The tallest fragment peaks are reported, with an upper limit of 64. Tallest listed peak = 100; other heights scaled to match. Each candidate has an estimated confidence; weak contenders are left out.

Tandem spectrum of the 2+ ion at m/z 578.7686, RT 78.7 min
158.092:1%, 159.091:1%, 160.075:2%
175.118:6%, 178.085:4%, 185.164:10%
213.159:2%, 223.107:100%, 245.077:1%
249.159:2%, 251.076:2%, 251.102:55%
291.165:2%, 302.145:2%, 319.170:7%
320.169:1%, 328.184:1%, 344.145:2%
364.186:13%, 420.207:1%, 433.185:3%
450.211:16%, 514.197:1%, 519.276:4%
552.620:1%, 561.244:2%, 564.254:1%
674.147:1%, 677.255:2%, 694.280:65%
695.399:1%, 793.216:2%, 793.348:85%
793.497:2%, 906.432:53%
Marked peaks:
- 175.118: y_1 +R
- 319.170: y_3 +GS
- 450.211: y_4 +M
- 694.280: y_6 +DE
- 793.348: y_7 +V
- 906.432: y_8 +I
- 251.102: b_2 +SY
- 364.186: b_3 +I
- 158.092: y_1-NH3
- 302.145: y_3-NH3
- 433.185: y_4-NH3
- 561.244: y_5-H2O
- 677.255: y_6-NH3
- 223.107: a_2
- 185.164: internal IV-CO
- 213.159: internal IV
- 245.077: internal DE
- 328.184: internal IVD
- 344.145: internal VDE
Interpretation: SYIVDEMGSR [secure]
Share of listed intensity explained: 94%; Backbone bonds with an ion: 6 of 9; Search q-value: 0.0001

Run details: Experimental condition: organism: Bdellovibrio bacteriovorus; material: cells; extract: whole cell extract; method: Q Exactive, HCD, 120 min gradient. Protease used: trypsin. The peptide ions were fragmented by HCD.